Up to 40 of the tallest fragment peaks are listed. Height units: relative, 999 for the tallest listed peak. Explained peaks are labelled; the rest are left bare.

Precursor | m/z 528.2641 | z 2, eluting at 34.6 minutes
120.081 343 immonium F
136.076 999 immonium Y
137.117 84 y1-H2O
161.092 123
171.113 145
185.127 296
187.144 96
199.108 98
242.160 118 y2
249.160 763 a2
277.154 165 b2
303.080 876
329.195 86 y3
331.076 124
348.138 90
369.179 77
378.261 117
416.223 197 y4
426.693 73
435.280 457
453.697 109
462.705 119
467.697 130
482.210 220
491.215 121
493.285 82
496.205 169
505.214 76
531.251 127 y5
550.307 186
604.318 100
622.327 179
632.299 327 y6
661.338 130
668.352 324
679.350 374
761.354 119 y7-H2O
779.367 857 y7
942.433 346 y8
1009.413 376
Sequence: IYFTDSSSK[Label:13C(6)15N(2)] (very strong, 99%)
Mods: a heavy SILAC label on K9; Monoisotopic mass: 1054.5062 Da; Error: +7.0 ppm; Backbone bonds with an ion: 7 of 8; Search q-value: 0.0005; Protein match: Adipocyte plasma membrane-associated protein (APMAP, Q9HDC9)

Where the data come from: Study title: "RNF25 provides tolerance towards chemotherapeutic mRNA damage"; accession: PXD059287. The sample derives from Homo sapiens. Sample conditions: strain: HAP1; material: cells; dose: 5 µM; time: 4 hours; extract: diGly (ubiquitin remnant) peptide enrichment. Proteins were subjected to digestion with trypsin. The measurements used Q Exactive Plus as the mass spectrometer and HCD for fragmentation.